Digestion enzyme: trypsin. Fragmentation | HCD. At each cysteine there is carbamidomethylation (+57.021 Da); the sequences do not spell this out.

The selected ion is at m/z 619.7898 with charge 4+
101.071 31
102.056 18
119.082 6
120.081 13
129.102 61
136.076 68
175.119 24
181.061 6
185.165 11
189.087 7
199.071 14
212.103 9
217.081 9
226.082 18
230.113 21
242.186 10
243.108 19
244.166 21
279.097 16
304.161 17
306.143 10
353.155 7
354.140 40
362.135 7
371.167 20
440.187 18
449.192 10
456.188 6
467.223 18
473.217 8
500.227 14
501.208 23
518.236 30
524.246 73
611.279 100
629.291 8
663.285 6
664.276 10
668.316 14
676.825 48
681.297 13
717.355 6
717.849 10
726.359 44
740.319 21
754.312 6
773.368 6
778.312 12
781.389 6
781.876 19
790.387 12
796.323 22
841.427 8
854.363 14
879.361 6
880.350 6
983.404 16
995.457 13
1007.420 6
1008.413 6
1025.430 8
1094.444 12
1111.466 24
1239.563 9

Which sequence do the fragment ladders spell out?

In neutral form, the 4+ precursor at m/z 619.7898 has a mass of 2475.130 Da.

Starting from water plus a proton (19.018), the y series reads from the C-terminus:
y1 175.119: +156.101 = R
y2 304.161: +129.042 = E
y3 467.223: +163.062 = Y
y4 524.246: +57.023 = G
y5 611.279: +87.033 = S
y6 740.319: +129.040 = E
y7 854.363: +114.044 = N
y8 983.404: +129.041 = E
y9 1111.466: +128.062 = Q
y10 1239.563: +128.097 = K
Last y ion to MH+: 1236.57 = a gap (residues unknown)

b ladder (N-terminus first), start = proton (1.007):
b2 243.108: +242.101 = a gap that may be N + Q (this step gives no order)
b3 371.167: +128.059 = Q
b4 518.236: +147.069 = F
b5 681.297: +163.061 = Y
b6 796.323: +115.026 = D
b8 1025.430: +229.107 = a gap that may be Q + T (this step gives no order)

The complement of y 1239.563 lies 212.15 from b 1025.430: a gap that may be L/I + V (this step gives no order)

Putting the steps together: [242.101 Da]QFYD[229.107 Da][212.15 Da]KQENESGYER. This is not a full sequence.

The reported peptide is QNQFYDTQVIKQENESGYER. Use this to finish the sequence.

Gap 242.101 -> QN (242.102)
Gap 229.107 -> TQ (229.106)
Gap 212.15 -> VI (212.152)
Total: 2475.130 Da calculated, 2475.130 Da from the precursor.

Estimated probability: 99%
Peak labels:
101.07,a1
102.06,immonium E
120.08,immonium F
136.08,immonium Y
175.12,y1
189.09,internal DT-CO
199.07,internal DT-H2O
212.10,internal TQ-H2O
217.08,internal DT
226.08,b2-NH3
230.11,internal TQ
242.19,internal IK
243.11,b2
279.10,internal YD
304.16,y2
306.14,y5^2
353.16,b3-H2O
354.14,b3-NH3
371.17,b3
467.22,y3
500.23,b4-H2O
501.21,b4-NH3
518.24,b4
524.25,y4
611.28,y5
663.29,b5-H2O
664.28,b5-NH3
668.32,y11-NH3^2
676.83,y11^2
681.30,b5
717.36,y12-H2O^2
717.85,y12-NH3^2
726.36,y12^2
740.32,y6
778.31,b6-H2O
781.39,y13-H2O^2
781.88,y13-NH3^2
790.39,y13^2
796.32,b6
854.36,y7
879.36,b7-H2O
880.35,b7-NH3
983.40,y8
1007.42,b8-H2O
1008.41,b8-NH3
1025.43,b8
1094.44,y9-NH3
1111.47,y9
1239.56,y10